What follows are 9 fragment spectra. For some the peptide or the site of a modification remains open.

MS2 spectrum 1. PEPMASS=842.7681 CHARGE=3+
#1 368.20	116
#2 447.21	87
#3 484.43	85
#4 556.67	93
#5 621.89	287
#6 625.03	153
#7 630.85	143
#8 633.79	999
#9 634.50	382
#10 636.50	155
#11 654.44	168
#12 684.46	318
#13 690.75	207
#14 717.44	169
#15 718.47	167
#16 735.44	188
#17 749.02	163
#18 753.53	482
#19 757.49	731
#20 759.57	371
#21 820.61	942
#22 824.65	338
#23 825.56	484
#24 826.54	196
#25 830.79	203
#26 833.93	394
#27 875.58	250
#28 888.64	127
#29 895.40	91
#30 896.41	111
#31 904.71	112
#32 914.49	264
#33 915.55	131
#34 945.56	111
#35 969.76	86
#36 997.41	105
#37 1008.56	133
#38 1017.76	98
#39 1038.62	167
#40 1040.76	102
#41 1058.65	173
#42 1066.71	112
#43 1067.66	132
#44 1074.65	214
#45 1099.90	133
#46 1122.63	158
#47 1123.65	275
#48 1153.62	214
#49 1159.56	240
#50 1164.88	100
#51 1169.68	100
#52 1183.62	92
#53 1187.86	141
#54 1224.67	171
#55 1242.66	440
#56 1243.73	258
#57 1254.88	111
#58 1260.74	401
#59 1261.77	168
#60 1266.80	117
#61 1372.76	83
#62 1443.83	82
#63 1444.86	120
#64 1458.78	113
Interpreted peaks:
914.49	y8
1169.68	y11 +GPT
1266.80	y12 +P
633.79	y12^2
684.46	y13^2 +T
690.75	y19^3
820.61	b6
1159.56	b9 +LLL
1260.74	b10 +T
630.85	b10^2
1242.66	b10-18
915.55	y8 isotope
1243.73	b10-18 isotope
1261.77	b10 isotope
Proposed peptide: MYYHQPLLLTPGPTPVPDAIM(ox)R (fairly confident, 90%)
Formula: C116H180N28O31S2; From protein: Aminotransferase, class V (NWMN_1616, A0A0H3K8Z8); Residues: 1-22; Precursor neutral mass: 2525.282 Da

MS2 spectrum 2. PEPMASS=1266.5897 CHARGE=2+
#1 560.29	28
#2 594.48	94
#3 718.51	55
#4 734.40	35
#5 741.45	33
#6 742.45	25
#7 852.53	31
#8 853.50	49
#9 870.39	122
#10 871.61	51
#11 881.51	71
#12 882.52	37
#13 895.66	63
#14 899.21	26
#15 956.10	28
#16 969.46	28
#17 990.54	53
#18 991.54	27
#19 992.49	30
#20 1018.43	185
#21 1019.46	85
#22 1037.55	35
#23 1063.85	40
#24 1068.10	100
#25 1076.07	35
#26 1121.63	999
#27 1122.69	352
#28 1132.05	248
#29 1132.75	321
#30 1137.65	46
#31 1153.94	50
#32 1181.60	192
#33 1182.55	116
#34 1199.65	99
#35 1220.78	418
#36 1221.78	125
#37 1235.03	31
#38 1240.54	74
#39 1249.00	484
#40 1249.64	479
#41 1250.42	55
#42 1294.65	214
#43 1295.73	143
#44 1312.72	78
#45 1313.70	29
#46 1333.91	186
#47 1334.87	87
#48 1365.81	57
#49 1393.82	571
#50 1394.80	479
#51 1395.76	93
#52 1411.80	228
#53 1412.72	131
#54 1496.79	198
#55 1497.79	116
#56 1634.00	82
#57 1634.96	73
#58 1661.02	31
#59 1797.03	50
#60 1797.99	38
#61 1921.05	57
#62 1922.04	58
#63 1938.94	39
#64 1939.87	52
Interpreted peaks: -
Proposed peptide: unknown
Precursor neutral mass: 2531.165 Da

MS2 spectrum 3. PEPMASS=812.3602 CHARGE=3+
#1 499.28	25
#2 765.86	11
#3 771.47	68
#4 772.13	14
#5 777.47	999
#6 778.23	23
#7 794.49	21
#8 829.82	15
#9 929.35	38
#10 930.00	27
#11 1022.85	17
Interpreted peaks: -
Proposed peptide: none found
Precursor neutral mass: 2434.059 Da

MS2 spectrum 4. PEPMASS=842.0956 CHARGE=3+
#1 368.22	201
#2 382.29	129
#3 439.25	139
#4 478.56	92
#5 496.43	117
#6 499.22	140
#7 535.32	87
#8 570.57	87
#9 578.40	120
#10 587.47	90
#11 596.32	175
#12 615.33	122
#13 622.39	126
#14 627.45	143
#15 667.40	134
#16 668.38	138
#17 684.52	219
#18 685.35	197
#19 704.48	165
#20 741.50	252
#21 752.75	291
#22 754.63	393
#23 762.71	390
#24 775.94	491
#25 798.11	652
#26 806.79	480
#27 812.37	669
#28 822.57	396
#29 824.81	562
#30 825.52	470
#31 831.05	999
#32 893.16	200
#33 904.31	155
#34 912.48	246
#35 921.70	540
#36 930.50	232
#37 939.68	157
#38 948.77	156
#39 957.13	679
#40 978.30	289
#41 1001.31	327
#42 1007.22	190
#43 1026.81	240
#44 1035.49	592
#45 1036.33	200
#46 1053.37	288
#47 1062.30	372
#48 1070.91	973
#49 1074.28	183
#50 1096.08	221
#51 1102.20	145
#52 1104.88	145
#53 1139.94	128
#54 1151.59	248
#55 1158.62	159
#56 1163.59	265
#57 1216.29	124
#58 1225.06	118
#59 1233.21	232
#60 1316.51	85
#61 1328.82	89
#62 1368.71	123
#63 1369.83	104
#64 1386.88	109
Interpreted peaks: -
Proposed peptide: unidentified
Precursor neutral mass: 2523.265 Da

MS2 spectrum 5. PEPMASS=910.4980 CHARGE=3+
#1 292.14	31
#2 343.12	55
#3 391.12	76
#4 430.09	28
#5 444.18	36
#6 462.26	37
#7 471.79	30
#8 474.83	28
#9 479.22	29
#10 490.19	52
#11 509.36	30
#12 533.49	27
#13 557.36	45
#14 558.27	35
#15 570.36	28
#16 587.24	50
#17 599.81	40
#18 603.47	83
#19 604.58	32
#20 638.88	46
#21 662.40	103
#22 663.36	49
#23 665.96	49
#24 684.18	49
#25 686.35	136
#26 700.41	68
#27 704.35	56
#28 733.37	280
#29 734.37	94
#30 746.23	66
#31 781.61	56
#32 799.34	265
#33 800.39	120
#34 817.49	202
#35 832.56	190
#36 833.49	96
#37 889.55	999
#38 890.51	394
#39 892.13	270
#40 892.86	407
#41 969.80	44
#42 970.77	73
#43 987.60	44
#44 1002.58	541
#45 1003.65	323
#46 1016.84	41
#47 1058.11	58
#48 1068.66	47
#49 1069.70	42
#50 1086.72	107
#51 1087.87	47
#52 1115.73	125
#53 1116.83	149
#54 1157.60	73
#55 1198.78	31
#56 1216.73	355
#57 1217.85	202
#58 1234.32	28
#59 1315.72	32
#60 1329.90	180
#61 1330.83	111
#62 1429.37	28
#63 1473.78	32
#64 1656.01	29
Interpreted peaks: -
Proposed peptide: no peptide assigned
Precursor neutral mass: 2728.472 Da

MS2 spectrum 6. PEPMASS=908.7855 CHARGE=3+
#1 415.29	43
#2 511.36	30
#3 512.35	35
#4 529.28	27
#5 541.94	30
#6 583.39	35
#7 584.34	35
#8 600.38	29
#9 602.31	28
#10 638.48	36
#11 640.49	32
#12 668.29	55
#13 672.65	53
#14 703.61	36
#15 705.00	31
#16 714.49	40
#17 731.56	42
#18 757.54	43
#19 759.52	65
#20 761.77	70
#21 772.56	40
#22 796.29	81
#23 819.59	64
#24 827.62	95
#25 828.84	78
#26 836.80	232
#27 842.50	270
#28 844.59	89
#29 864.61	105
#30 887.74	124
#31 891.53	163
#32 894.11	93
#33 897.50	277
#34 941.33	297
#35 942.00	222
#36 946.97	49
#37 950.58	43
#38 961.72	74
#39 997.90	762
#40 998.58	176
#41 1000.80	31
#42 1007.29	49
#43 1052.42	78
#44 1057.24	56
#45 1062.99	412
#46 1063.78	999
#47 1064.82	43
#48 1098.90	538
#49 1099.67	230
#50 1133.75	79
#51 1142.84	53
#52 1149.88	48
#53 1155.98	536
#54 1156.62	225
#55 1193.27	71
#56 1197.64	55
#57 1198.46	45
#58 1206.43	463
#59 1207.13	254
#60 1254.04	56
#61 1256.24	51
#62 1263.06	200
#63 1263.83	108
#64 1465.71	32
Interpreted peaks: -
Proposed peptide: none found
Precursor neutral mass: 2723.335 Da

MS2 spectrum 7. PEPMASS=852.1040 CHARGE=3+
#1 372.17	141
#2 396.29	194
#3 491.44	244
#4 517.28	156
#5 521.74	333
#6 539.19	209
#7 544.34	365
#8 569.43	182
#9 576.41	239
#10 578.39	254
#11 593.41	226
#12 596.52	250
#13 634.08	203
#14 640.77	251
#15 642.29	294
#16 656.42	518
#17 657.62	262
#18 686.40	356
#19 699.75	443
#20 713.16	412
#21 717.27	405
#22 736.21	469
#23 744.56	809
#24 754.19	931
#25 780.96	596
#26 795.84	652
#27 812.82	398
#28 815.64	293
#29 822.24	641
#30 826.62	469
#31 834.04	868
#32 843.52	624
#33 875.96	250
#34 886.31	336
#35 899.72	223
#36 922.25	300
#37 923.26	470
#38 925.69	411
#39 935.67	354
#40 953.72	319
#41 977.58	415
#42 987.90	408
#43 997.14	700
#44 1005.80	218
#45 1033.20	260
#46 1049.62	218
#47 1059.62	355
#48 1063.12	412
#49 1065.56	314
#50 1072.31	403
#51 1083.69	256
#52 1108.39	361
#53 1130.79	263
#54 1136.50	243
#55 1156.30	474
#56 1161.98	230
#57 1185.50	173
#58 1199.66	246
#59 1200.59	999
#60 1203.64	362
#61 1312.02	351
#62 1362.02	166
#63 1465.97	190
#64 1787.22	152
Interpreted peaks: -
Proposed peptide: no reliable match
Precursor neutral mass: 2553.290 Da

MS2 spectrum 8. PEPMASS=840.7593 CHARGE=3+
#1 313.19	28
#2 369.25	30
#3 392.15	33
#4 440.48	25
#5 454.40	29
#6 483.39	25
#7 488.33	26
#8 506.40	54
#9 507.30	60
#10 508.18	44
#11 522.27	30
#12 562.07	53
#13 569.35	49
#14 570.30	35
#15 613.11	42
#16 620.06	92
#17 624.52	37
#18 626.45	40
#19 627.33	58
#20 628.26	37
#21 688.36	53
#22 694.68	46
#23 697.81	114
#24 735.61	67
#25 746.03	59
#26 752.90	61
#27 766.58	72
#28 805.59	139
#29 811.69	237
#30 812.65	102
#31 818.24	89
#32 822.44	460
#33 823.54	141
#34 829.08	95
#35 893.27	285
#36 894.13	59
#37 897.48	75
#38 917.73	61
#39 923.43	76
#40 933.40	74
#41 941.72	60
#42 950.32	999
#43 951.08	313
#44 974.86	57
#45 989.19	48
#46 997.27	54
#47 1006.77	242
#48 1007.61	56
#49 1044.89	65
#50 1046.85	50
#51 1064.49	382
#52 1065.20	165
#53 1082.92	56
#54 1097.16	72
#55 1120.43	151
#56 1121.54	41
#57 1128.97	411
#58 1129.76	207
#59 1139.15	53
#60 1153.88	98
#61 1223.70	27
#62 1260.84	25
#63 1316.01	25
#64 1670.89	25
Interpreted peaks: -
Proposed peptide: none found
Precursor neutral mass: 2519.256 Da

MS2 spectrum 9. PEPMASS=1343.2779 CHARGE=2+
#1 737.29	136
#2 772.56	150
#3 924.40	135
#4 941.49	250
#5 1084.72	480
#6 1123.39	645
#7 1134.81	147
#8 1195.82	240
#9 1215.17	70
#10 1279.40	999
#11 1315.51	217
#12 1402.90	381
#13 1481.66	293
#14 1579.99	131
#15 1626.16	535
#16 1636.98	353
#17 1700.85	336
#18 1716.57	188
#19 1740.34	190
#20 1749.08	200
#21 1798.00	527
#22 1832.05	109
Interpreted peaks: -
Proposed peptide: none found
Precursor neutral mass: 2684.541 Da

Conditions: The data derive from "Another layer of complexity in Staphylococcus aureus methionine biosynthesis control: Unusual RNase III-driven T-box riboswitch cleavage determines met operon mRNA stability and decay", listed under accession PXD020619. Taxonomy: Staphylococcus aureus subsp. aureus str. Newman. The peptides come from proteins digested with trypsin. Fragment masses are of low resolution, good to about 0.5 m/z.